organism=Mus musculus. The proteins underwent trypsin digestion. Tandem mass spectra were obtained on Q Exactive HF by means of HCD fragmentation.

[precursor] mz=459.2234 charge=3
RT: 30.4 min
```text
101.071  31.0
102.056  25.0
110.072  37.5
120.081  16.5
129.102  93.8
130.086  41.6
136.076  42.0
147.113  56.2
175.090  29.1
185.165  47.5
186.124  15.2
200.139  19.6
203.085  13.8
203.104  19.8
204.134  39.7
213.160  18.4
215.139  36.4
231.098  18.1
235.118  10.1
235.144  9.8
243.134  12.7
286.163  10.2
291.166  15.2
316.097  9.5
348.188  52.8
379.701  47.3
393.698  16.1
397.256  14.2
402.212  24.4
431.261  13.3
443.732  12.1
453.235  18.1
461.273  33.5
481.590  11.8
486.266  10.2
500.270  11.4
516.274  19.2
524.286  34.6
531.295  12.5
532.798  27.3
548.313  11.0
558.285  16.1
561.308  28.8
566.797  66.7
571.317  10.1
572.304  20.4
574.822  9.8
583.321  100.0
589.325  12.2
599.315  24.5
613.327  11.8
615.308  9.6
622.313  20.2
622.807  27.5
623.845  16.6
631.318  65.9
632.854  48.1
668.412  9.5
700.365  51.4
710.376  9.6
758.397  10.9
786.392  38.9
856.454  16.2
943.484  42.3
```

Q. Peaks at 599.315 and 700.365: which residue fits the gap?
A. Measured gap 101.050 versus residue mass 101.048: a match to threonine (T).

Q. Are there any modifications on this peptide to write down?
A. None.

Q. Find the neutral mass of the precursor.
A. First m/z − 1.00728, then × 3: 1374.648 Da.

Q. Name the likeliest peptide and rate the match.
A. VCTESGVTSDHLK (99%)

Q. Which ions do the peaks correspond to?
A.
immonium E: 102.056
immonium H: 110.072
y1-H2O: 129.102
y1-NH3: 130.086
y1: 147.113
a2: 175.090
b2: 203.085
y3: 397.256
y5: 599.315
y6: 700.365
y8: 856.454
y9: 943.484